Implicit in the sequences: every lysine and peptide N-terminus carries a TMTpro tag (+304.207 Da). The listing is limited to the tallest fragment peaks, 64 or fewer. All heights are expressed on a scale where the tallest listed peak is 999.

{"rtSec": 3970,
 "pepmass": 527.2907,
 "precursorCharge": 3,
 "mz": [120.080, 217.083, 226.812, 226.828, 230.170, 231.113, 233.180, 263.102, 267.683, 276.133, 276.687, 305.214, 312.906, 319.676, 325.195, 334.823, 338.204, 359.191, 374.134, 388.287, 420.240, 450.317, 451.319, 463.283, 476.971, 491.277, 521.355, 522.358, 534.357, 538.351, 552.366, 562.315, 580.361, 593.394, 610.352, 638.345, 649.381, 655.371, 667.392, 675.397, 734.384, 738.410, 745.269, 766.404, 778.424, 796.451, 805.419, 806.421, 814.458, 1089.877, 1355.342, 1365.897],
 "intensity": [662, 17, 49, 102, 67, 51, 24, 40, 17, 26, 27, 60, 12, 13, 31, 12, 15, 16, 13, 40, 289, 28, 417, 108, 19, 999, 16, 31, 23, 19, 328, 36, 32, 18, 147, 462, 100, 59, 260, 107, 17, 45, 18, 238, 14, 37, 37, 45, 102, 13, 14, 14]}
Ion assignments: 120.080 is imm(F), 217.083 is internal-DT, 263.102 is internal-FD, 267.683 is y2-H2O++, 276.133 is internal-FQ, 276.687 is y2++, 305.214 is whole tag, 325.195 is y3-H2O++, 420.240 is b1, 451.319 is y1, 463.283 is a2, 491.277 is b2, 534.357 is y2-H2O, 552.366 is y2, 610.352 is a3, 638.345 is b3, 649.381 is y3-H2O, 667.392 is y3, 738.410 is a4, 766.404 is b4, 796.451 is y4-H2O, 814.458 is y4
Interpretation: DAFQFDTK
Confidence: 0.99
Other contenders: -
Calculated monoisotopic mass: 1578.8539 Da
Precursor mass error: -2.3 ppm
Explained intensity: 82%
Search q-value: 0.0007
Protein: D-alanine--D-alanine ligase (ddl, Q6MQ94)
Residues: 208-215
Protein's organism: Bdellovibrio bacteriovorus
Observed mass: 1578.850 Da
Stretches of unproven order: none

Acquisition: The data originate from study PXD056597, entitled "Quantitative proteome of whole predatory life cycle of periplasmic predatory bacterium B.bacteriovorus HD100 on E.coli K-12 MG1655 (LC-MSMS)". Derived from Bdellovibrio bacteriovorus HD100. The sample: strain: HD100 and K-12 MG1655; material: cell pellet; genotype: wild type; medium: Ca/HEPES buffer. Digestion protease: trypsin. Data were collected on Orbitrap Fusion Lumos.